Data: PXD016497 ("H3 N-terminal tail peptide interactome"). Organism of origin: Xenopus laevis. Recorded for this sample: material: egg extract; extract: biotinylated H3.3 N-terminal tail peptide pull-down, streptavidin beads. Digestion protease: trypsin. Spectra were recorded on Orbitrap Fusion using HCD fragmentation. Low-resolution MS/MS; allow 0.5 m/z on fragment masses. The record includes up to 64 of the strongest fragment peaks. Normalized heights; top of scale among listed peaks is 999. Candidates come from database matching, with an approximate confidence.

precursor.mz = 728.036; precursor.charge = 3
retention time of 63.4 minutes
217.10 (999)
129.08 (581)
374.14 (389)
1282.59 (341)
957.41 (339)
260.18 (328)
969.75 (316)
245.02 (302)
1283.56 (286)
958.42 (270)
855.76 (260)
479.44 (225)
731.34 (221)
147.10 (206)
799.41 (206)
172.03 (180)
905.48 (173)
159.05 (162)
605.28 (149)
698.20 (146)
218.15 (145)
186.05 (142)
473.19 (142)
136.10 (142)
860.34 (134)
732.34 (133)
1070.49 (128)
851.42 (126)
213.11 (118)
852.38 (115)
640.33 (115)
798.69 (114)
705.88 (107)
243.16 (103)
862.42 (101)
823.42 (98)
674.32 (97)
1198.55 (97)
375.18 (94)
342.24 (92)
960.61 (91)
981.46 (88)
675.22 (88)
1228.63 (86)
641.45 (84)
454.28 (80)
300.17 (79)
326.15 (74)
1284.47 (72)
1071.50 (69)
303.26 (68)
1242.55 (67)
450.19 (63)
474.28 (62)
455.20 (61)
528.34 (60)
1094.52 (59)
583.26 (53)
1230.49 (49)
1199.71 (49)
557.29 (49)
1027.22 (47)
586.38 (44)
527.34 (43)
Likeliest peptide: MIEVLGEKPDLPEGPSDDLK
Confidence: low
Could also be: MIEVLGEKPDLPEGPSDDIK - low
The sequence fits with Ile and with Leu.
Fragment matches under the best match: 147.10 = y1 +K | 260.18 = y2 +L | 375.18 = y3 +D | 674.32 = y6 +PSD | 731.34 = y7 +G | 860.34 = y8 +E | 957.41 = y9 +P | 479.44 = y9++ | 1070.49 = y10 +L | 1282.59 = y12 +PD | 705.88 = y13++ +K | 798.69 = y15++ +GE | 855.76 = y16++ +L | 969.75 = y18++ +EV | 245.02 = b2 +MI | 374.14 = b3 +E | 473.19 = b4 +V | 586.38 = b5 +L | 129.08 = y1-H2O | 243.16 = y2-NH3 | 960.61 = y18-H2O++ | 1094.52 = b10-H2O | 217.10 = a2 | 474.28 = b4 isotope | 732.34 = y7 isotope | 1071.50 = y10 isotope | 1283.56 = y12 isotope